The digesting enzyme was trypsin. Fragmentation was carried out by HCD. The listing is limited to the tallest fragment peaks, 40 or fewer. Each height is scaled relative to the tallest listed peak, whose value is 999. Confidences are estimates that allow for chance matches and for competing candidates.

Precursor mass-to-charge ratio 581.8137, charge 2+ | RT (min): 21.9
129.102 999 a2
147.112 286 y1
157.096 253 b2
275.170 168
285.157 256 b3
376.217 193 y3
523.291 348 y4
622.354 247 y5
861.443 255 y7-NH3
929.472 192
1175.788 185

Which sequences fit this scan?
GVQQQVFQTK, confident

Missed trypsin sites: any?
No, none.